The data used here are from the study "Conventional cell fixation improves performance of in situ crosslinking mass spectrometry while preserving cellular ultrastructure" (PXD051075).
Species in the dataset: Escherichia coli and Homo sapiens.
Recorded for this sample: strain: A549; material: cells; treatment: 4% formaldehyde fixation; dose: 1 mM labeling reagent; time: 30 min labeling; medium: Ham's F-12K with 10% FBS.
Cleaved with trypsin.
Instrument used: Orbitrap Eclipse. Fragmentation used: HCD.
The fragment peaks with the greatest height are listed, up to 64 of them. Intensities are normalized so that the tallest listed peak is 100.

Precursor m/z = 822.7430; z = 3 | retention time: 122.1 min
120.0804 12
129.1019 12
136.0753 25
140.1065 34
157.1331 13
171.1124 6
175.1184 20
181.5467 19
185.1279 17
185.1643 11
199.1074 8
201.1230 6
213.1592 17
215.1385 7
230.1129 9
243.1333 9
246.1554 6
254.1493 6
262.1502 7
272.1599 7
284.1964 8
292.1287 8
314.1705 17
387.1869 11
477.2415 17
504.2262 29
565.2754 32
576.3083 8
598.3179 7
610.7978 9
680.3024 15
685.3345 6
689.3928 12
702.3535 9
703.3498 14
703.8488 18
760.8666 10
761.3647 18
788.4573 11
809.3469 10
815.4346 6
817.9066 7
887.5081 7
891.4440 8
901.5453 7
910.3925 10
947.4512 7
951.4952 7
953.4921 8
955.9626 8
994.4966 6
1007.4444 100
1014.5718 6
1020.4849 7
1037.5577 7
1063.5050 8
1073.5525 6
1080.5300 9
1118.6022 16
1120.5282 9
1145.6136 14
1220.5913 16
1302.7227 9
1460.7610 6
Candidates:
1. VLAPASTLQSSYQIPTEN(+0.98)SMTAR: 90%
Chemical formula: C105H172N28O38S; Error: -1.5 ppm; Bonds covered: 10 of 22; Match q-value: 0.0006; Organism: Homo sapiens; Measured neutral mass: 2465.207 Da
Annotated peaks: 175.1184 y1, 246.1554 y2, 565.2754 y5, 680.3024 y6, 809.3469 y7, 910.3925 y8, 1007.4444 y9, 504.2262 y9^2+, 1120.5282 y10, 213.1592 b2, 284.1964 b3, 1037.5577 b11-H2O, 185.1643 a2, 598.3179 int. PASTLQ, 136.0753 imm. Y